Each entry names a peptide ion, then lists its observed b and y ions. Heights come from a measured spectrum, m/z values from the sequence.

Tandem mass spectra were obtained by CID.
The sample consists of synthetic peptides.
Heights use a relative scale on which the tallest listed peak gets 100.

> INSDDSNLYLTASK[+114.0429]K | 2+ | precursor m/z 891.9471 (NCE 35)
m=315.166 h=3 (b3) | m=389.251 h=8 (y2) | m=430.193 h=6 (b4) | m=476.283 h=29 (y3) | m=519.303 h=2 (y8^2+) |
m=545.220 h=8 (b5) | m=547.320 h=35 (y4) | m=576.325 h=1 (y9^2+) | m=619.841 h=3 (y10^2+) | m=632.252 h=7 (b6) |
m=648.367 h=83 (y5) | m=677.354 h=5 (y11^2+) | m=734.868 h=4 (y12^2+) | m=746.295 h=8 (b7) | m=761.452 h=88 (y6) |
m=778.384 h=55 (y13^2+) | m=818.894 h=5 (b14^2+) | m=835.405 h=53 (y14^2+) | m=859.379 h=16 (b8) | m=924.515 h=100 (y7) |
m=1022.443 h=12 (b9) | m=1037.599 h=29 (y8) | m=1135.527 h=11 (b10) | m=1151.642 h=20 (y9) | m=1236.574 h=5 (b11) |
m=1238.674 h=32 (y10) | m=1307.611 h=5 (b12) | m=1353.701 h=14 (y11) | m=1394.643 h=1 (b13) | m=1468.728 h=8 (y12) |
m=1555.760 h=15 (y13) | m=1636.781 h=3 (b14)

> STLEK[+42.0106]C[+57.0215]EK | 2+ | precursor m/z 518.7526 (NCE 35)
m=189.087 h=9 (b2) | m=276.155 h=2 (y2) | m=302.171 h=3 (b3) | m=368.171 h=1 (y5^2+) | m=424.713 h=100 (y6^2+) |
m=431.214 h=9 (b4) | m=436.186 h=21 (y3) | m=475.237 h=8 (y7^2+) | m=601.319 h=7 (b5) | m=606.292 h=36 (y4) |
m=735.334 h=53 (y5) | m=761.350 h=2 (b6) | m=848.418 h=49 (y6) | m=890.392 h=9 (b7)

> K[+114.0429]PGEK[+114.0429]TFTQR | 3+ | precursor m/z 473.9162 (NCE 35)
m=175.119 h=5 (y1) | m=202.616 h=1 (y3^2+) | m=276.150 h=5 (y4^2+) | m=303.178 h=15 (y2) | m=326.674 h=4 (y5^2+) |
m=340.198 h=17 (b2) | m=384.704 h=59 (b5^2+) | m=397.219 h=5 (b3) | m=404.225 h=79 (y3) | m=435.227 h=49 (b6^2+) |
m=447.743 h=23 (y6^2+) | m=508.762 h=45 (b7^2+) | m=512.265 h=2 (y7^2+) | m=526.262 h=22 (b4) | m=540.775 h=16 (y8^2+) |
m=551.294 h=100 (y4) | m=559.285 h=7 (b8^2+) | m=589.302 h=23 (y9^2+) | m=623.315 h=9 (b9^2+) | m=652.341 h=54 (y5) |
m=768.400 h=10 (b5) | m=869.448 h=3 (b6)

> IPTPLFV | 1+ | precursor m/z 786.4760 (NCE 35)
m=265.155 h=14 (y2) | m=312.192 h=11 (b3) | m=378.239 h=2 (y3) | m=409.245 h=16 (b4) | m=475.292 h=100 (y4) |
m=522.329 h=23 (b5) | m=576.339 h=23 (y5) | m=669.397 h=75 (b6) | m=673.392 h=21 (y6)

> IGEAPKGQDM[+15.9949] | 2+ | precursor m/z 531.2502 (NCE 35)
m=166.053 h=3 (y1) | m=171.113 h=5 (b2) | m=281.080 h=7 (y2) | m=300.155 h=9 (b3) | m=346.158 h=8 (y6^2+) |
m=371.193 h=30 (b4) | m=381.676 h=2 (y7^2+) | m=446.197 h=5 (y8^2+) | m=448.727 h=3 (b9^2+) | m=466.160 h=8 (y4) |
m=468.245 h=3 (b5) | m=474.708 h=6 (y9^2+) | m=594.255 h=6 (y5) | m=596.340 h=4 (b6) | m=653.362 h=3 (b7) |
m=691.308 h=100 (y6) | m=762.345 h=25 (y7) | m=781.420 h=11 (b8) | m=891.388 h=6 (y8) | m=896.447 h=14 (b9) |
m=948.409 h=15 (y9)

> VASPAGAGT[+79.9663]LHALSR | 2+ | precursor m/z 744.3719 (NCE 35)
m=262.151 h=3 (y2) | m=375.235 h=4 (y3) | m=446.272 h=8 (y4) | m=483.256 h=4 (b6) | m=503.247 h=1 (y9^2+) |
m=531.758 h=4 (y10^2+) | m=554.293 h=3 (b7) | m=557.258 h=3 (b12^2+) | m=567.277 h=48 (y11^2+) | m=583.331 h=15 (y5) |
m=615.803 h=56 (y12^2+) | m=657.316 h=2 (b14^2+) | m=659.319 h=21 (y13^2+) | m=694.838 h=100 (y14^2+) | m=696.415 h=7 (y6) |
m=877.429 h=2 (y7) | m=905.413 h=1 (b10) | m=934.451 h=6 (y8) | m=1005.488 h=3 (y9) | m=1042.472 h=5 (b11) |
m=1062.509 h=5 (y10) | m=1113.509 h=2 (b12) | m=1133.546 h=1 (y11) | m=1226.593 h=3 (b13) | m=1230.599 h=2 (y12) |
m=1313.625 h=1 (b14)

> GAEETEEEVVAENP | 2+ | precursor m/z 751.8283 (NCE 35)
m=230.114 h=6 (y2) | m=359.156 h=5 (y3) | m=387.151 h=1 (b4) | m=430.193 h=51 (y4) | m=488.199 h=4 (b5) |
m=529.262 h=38 (y5) | m=617.241 h=16 (b6) | m=628.330 h=13 (y6) | m=875.326 h=9 (b8) | m=886.415 h=9 (y8) |
m=974.395 h=45 (b9) | m=1015.458 h=3 (y9) | m=1073.463 h=100 (b10) | m=1116.505 h=6 (y10) | m=1144.500 h=11 (b11) |
m=1245.548 h=1 (y11) | m=1273.543 h=36 (b12) | m=1387.586 h=18 (b13)

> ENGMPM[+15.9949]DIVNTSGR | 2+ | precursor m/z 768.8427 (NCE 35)
m=232.140 h=1 (y2) | m=301.114 h=4 (b3) | m=319.172 h=4 (y3) | m=420.220 h=7 (y4) | m=432.155 h=6 (b4) |
m=534.263 h=32 (y5) | m=553.269 h=81 (y10^2+) | m=618.789 h=5 (y11^2+) | m=633.331 h=28 (y6) | m=647.300 h=5 (y12^2+) |
m=676.243 h=3 (b6) | m=704.321 h=4 (y13^2+) | m=746.416 h=13 (y7) | m=791.270 h=1 (b7) | m=861.442 h=11 (y8) |
m=904.354 h=6 (b8) | m=1003.422 h=4 (b9) | m=1008.478 h=3 (y9) | m=1105.531 h=100 (y10) | m=1117.465 h=3 (b10) |
m=1218.513 h=2 (b11) | m=1236.571 h=2 (y11) | m=1293.593 h=2 (y12) | m=1305.545 h=2 (b12)

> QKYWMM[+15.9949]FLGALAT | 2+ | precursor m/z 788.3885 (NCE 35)
m=420.224 h=2 (b3) | m=432.245 h=6 (y5) | m=545.329 h=6 (y6) | m=572.770 h=5 (b8^2+) | m=601.280 h=3 (b9^2+) |
m=606.303 h=5 (b4) | m=636.799 h=13 (b10^2+) | m=692.398 h=9 (y7) | m=693.341 h=49 (b11^2+) | m=724.359 h=5 (y12^2+) |
m=728.859 h=100 (b12^2+) | m=737.344 h=9 (b5) | m=839.433 h=5 (y8) | m=884.379 h=4 (b6) | m=970.474 h=6 (y9) |
m=1031.448 h=4 (b7) | m=1144.532 h=12 (b8) | m=1156.553 h=3 (y10) | m=1201.553 h=4 (b9) | m=1272.590 h=11 (b10) |
m=1319.616 h=3 (y11) | m=1385.674 h=3 (b11)

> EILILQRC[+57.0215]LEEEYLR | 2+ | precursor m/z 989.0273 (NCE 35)
m=356.218 h=13 (b3) | m=451.266 h=47 (y3) | m=469.302 h=9 (b4) | m=580.309 h=47 (y4) | m=582.386 h=4 (b5) |
m=634.309 h=7 (y9^2+) | m=698.338 h=4 (y10^2+) | m=699.376 h=2 (b11^2+) | m=709.352 h=71 (y5) | m=710.445 h=18 (b6) |
m=754.880 h=9 (y11^2+) | m=811.422 h=7 (y12^2+) | m=838.394 h=20 (y6) | m=845.429 h=4 (b13^2+) | m=866.546 h=20 (b7) |
m=867.964 h=11 (y13^2+) | m=901.971 h=2 (b14^2+) | m=924.506 h=100 (y14^2+) | m=951.478 h=22 (y7) | m=1026.576 h=9 (b8) |
m=1111.509 h=60 (y8) | m=1139.661 h=22 (b9) | m=1267.610 h=2 (y9) | m=1268.703 h=84 (b10) | m=1397.746 h=49 (b11) |
m=1508.753 h=9 (y11) | m=1526.788 h=53 (b12) | m=1689.852 h=16 (b13) | m=1802.936 h=36 (b14)